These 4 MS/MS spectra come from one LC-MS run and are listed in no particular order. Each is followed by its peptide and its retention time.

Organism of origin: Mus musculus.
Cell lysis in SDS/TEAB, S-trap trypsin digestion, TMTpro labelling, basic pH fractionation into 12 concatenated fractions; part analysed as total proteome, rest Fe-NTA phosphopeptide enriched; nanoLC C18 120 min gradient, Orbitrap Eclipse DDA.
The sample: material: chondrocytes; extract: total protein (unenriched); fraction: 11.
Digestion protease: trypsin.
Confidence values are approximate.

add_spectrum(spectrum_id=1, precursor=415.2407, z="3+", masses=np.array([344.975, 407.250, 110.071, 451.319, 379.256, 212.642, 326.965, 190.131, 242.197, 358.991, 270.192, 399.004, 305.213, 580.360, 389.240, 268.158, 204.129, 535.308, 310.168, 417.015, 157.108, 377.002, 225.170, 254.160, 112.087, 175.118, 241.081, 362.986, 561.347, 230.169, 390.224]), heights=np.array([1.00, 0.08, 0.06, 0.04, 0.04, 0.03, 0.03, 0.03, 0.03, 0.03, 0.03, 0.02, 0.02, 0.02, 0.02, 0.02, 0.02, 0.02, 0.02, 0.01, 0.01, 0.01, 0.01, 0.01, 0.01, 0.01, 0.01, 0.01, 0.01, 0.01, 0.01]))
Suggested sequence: RIHQEEK[+304.2071]
Probability correct: 0.99
Labelled peaks:
110.071	imm(H)
112.087	imm(R-NH3)
204.129	b3++
242.197	a2+
268.158	b4++
270.192	b2+
305.213	tag ion
379.256	a3+
389.240	b3-H2O+
390.224	b3-NH3+
407.250	b3+
451.319	y1+
535.308	b4+
580.360	y2+
RT (min): 13.9

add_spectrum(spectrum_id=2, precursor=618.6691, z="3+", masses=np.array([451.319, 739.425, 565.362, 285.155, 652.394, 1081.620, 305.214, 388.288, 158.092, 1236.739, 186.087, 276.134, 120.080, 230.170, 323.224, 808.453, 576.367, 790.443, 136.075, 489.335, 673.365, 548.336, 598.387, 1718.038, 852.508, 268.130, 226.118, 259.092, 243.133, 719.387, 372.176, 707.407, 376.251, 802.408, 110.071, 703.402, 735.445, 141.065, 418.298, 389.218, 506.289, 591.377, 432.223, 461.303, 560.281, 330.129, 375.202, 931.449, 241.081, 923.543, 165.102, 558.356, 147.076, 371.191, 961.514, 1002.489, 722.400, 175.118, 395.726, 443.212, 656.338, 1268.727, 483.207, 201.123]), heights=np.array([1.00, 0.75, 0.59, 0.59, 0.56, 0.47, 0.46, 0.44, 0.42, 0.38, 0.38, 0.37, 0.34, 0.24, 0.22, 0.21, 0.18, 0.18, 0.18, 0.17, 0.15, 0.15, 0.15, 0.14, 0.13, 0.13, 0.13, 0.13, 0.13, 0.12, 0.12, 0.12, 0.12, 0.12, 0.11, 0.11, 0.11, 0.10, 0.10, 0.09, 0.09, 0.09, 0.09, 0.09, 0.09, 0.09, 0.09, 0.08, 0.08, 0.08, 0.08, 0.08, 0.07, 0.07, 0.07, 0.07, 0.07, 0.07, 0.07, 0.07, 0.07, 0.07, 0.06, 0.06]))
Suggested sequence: NAVFQLEEALSSNK[+304.2071]
Probability correct: 0.99
Labelled peaks:
120.080	imm(F)
158.092	a2+
186.087	b2+
201.123	int(LS)
241.081	int(EE-H2O)
243.133	int(LE)
259.092	int(EE)
268.130	b3-NH3+
276.134	int(FQ)
285.155	b3+
305.214	tag ion
330.129	int(EEA)
371.191	int(QLE)
372.176	int(LEE)
375.202	int(VFQ)
389.218	int(FQL)
432.223	b4+
443.212	int(LEEA)
451.319	y1+
548.336	y2-NH3+
560.281	b5+
565.362	y2+
652.394	y3+
656.338	b6-NH3+
673.365	b6+
722.400	y4-NH3+
739.425	y4+
802.408	b7+
852.508	y5+
923.543	y6+
931.449	b8+
1002.489	b9+
RT (min): 101.8

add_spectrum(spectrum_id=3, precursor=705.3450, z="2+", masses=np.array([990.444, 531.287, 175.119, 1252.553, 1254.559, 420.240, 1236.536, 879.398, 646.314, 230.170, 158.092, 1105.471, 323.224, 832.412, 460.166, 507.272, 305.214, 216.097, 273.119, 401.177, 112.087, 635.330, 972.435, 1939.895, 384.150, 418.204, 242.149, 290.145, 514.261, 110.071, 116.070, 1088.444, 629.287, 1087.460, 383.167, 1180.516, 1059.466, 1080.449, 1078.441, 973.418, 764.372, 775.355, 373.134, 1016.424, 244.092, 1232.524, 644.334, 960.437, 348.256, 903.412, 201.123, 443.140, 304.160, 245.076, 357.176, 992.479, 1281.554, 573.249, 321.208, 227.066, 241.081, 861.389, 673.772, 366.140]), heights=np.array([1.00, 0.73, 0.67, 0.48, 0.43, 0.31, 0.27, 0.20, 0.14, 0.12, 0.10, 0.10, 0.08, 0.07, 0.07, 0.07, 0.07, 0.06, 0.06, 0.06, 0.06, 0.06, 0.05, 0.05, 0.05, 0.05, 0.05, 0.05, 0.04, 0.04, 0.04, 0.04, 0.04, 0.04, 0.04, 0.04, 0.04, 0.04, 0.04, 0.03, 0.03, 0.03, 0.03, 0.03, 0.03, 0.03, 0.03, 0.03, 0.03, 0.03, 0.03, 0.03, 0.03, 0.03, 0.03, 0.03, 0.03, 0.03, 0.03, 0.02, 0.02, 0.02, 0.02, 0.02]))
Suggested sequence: [+304.2071]-N[+0.9840]SQEDLQDR
Probability correct: 0.99
Labelled peaks:
112.087	imm(R-NH3)
158.092	y1-NH3+
175.119	y1+
216.097	int(SQ)
227.066	int(ED-H2O)
242.149	int(LQ)
244.092	int(QD)
245.076	int(ED)
273.119	y2-NH3+
290.145	y2+
305.214	tag ion
357.176	int(DLQ)
373.134	int(QED)
401.177	y3-NH3+
418.204	y3+
420.240	b1+
460.166	int(SQED)
507.272	b2+
514.261	y4-NH3+
531.287	y4+
629.287	y5-NH3+
635.330	b3+
646.314	y5+
764.372	b4+
775.355	y6+
861.389	b5-H2O+
879.398	b5+
903.412	y7+
972.435	y8-H2O+
973.418	y8-NH3+
990.444	y8+
992.479	b6+
RT (min): 31.9

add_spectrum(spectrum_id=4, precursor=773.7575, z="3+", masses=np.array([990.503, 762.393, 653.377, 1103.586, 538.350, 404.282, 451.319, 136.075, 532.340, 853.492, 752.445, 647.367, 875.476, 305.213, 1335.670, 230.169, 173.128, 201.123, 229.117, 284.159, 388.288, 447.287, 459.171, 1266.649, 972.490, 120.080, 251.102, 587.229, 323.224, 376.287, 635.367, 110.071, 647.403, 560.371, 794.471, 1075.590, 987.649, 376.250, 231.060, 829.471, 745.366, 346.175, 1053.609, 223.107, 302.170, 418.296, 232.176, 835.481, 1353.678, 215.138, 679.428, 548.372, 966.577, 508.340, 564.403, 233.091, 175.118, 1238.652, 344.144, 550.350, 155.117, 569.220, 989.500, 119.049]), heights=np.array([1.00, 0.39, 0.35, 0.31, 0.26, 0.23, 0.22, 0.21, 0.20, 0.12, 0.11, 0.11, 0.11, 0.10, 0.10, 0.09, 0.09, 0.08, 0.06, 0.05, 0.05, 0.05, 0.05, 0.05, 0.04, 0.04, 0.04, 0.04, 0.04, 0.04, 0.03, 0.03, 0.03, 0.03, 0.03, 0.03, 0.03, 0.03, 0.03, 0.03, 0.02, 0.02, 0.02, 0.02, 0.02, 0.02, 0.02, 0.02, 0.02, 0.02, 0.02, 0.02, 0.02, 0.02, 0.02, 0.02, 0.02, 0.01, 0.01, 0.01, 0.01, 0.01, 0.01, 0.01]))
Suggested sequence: [+304.2071]-VQN[+0.9840]DIDIYSLTVDSK[+304.2071]
Probability correct: 0.99
Labelled peaks:
136.075	imm(Y)
173.128	int(SL-CO)
201.123	int(SL)
215.138	int(LT)
223.107	int(YS-CO)
229.117	int(DI)
231.060	int(N[+0.9840]D)
233.091	int(YS-H2O)
251.102	int(YS)
284.159	int(SLT-H2O)
302.170	int(SLT)
305.213	tag ion
344.144	int(N[+0.9840]DI)
376.287	a1+
404.282	b1+
451.319	y1+
459.171	int(N[+0.9840]DID)
532.340	b2+
538.350	y2+
635.367	y3-H2O+
647.367	b3+
653.377	y3+
745.366	b4-NH3+
752.445	y4+
762.393	b4+
835.481	y5-H2O+
853.492	y5+
875.476	b5+
966.577	y6+
972.490	b6-H2O+
990.503	b6+
1053.609	y7+
1075.590	a7+
1103.586	b7+
1238.652	a8+
1266.649	b8+
1335.670	b9-H2O+
1353.678	b9+
RT (min): 102.9